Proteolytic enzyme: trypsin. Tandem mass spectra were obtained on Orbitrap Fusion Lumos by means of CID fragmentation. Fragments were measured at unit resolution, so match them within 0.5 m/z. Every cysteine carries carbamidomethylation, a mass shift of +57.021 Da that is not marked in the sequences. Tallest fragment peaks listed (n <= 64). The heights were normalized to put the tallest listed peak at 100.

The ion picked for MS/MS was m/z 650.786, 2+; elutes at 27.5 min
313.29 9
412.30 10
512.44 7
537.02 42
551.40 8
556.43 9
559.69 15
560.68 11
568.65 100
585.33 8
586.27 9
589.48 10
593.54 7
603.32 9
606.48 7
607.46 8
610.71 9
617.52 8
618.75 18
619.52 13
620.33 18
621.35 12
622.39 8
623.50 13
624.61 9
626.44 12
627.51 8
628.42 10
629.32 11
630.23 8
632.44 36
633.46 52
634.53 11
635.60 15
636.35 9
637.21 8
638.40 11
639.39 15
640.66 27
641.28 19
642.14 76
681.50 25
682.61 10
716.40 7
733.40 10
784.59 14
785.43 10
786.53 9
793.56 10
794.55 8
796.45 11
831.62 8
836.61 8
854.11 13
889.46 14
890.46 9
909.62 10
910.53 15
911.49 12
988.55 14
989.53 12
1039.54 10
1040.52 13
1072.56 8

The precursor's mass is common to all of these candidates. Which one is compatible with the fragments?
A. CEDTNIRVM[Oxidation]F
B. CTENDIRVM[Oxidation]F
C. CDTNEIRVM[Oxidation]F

Candidate B.

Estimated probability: 0.98
Fragment ions:
- y2+, 313.29
- y3+, 412.30
- y4-NH3+, 551.40
- b9++, 568.65
- b5-NH3+, 603.32
- b5+, 620.33
- precursor-H2O++, 642.14
- y5+, 681.50
- y5+ iso1, 682.61
- b6-NH3+, 716.40
- b6+, 733.40
- y6+, 796.45
- b7+, 889.46
- b7+ iso1, 890.46
- y7+, 910.53
- b8+, 988.55
- y8+, 1039.54